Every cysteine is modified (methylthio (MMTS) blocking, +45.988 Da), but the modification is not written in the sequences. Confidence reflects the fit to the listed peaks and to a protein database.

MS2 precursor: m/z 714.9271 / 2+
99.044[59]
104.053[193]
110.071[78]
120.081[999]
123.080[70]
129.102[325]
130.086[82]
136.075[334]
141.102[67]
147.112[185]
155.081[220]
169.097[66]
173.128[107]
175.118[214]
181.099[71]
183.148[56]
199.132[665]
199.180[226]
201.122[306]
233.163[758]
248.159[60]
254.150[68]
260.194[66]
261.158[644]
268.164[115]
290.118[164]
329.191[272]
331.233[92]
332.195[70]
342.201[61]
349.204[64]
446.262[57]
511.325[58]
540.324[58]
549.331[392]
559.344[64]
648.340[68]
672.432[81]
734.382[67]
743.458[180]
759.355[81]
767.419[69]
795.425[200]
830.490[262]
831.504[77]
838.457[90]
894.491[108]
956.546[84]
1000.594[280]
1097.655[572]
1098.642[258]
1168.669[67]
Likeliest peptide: FLAPGLSAIIDALK
Conf.: 99%
Modifications: none
Molecular formula: C68H113N15O18
Calculated monoisotopic mass: 1427.8388 Da
Peptide ends: one end was not made by the enzyme
Ions assigned: [(120.081, "immonium F"), (233.163, "a2"), (261.158, "b2"), (1097.655, "y11"), (549.331, "y11(2+)"), (129.102, "y1-H2O"), (201.122, "int LS"), (1000.594, "y10"), (830.490, "y8"), (155.081, "int PG"), (147.112, "y1"), (743.458, "y7"), (268.164, "int PGL"), (173.128, "int LS-CO"), (331.233, "y3"), (130.086, "y1-NH3"), (672.432, "y6"), (332.195, "b3"), (1168.669, "y12"), (141.102, "int AP-CO"), (169.097, "int AP"), (260.194, "y2"), (559.344, "y5"), (342.201, "int IID"), (540.324, "y11-H2O(2+)"), (446.262, "y4")]

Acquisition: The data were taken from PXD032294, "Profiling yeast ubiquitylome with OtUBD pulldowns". The sample is from Saccharomyces cerevisiae. Recorded for this sample: material: whole cell lysate, affinity pulldown eluate; medium: YPD; time: mid-exponential phase. Peptides were produced with trypsin as the protease. For these measurements the instrument was Q Exactive.